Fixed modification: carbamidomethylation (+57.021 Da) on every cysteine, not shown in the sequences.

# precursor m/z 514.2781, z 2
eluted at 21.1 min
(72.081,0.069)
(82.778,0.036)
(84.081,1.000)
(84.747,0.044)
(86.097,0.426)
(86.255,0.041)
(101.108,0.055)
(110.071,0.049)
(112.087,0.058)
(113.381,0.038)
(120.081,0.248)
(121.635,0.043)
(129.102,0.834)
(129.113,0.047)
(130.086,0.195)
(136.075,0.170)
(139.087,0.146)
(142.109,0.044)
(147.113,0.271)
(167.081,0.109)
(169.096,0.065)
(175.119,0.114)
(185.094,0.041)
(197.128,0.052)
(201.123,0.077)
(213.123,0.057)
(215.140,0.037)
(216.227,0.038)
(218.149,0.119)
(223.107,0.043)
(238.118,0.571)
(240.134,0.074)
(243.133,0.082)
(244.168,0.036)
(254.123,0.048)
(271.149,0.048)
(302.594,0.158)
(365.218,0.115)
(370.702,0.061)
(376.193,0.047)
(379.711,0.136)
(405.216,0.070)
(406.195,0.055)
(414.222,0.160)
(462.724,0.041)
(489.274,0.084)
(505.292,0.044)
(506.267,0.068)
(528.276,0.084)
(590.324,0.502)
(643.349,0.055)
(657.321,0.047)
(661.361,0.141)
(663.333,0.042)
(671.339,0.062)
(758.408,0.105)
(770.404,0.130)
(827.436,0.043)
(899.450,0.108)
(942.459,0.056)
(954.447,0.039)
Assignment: KELEYFAK
Assignment confidence: near certain
PTMs: none | Molecular formula: C49H74N10O14 | Matched intensity: 51% | Protein: Phosphoglycerate kinase (ASPBRDRAFT_121608, A0A1L9UQT3) | Taxon: Aspergillus brasiliensis
Fragment matches:
84.081 → imm K-NH3
86.097 → imm L/I
101.108 → a1+
120.081 → imm F
129.102 → y1-H2O+
130.086 → y1-NH3+
136.075 → imm Y
147.113 → y1+
201.123 → y2-NH3+
218.149 → y2+
240.134 → b2-H2O+
365.218 → y3+
406.195 → int(LEY)
528.276 → y4+
657.321 → y5+
663.333 → b5+
770.404 → y6+
899.450 → y7+

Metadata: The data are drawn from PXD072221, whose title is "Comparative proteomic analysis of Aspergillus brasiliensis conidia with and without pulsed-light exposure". Taxon: Aspergillus brasiliensis CBS 101740. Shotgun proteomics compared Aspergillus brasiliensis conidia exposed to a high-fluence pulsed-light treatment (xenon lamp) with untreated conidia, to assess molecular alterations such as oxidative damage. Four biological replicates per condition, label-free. Sample conditions: strain: CBS 101740; material: conidia; treatment: untreated control; dose: 0 J/cm2. Digestion enzyme: trypsin. What were the spectra measured on? Q Exactive HF.